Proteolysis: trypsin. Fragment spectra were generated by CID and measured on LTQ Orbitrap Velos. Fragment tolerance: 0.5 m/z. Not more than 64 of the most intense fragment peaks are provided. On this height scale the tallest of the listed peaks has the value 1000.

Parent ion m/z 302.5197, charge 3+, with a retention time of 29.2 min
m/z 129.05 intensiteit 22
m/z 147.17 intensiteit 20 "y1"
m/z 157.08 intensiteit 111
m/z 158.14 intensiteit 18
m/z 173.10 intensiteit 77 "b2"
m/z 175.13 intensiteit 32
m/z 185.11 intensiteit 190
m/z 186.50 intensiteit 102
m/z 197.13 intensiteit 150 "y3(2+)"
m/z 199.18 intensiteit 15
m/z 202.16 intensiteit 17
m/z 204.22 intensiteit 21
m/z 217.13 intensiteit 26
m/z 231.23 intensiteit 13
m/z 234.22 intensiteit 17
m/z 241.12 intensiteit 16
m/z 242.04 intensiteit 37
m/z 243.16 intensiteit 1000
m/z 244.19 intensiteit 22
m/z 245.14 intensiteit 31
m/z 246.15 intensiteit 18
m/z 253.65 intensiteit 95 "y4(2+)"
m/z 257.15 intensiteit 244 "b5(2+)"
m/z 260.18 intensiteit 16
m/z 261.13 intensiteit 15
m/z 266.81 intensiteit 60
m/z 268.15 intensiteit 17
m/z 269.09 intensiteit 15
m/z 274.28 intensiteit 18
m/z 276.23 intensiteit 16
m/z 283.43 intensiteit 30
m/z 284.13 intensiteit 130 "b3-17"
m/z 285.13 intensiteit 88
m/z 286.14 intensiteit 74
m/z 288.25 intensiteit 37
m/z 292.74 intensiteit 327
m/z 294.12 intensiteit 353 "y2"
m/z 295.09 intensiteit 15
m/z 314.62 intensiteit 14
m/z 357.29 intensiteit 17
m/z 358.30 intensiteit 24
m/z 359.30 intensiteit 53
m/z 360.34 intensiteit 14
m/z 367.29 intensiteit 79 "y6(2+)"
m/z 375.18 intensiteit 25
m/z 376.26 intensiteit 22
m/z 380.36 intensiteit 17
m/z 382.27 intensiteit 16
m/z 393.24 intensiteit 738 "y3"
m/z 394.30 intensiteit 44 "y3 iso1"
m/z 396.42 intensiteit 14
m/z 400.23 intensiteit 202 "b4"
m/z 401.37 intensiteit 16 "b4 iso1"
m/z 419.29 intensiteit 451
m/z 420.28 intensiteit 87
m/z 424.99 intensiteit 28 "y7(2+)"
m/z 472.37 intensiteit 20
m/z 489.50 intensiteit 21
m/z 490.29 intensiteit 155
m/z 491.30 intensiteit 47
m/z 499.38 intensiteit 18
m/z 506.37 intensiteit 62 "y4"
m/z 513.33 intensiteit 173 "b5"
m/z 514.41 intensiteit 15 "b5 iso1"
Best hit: GDKVIVFK (99%)
PTMs: none; Calculated monoisotopic mass: 904.5382 Da; Mass error: -1.0 ppm; Intensity explained: 41%; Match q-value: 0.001; Precursor neutral mass: 904.537 Da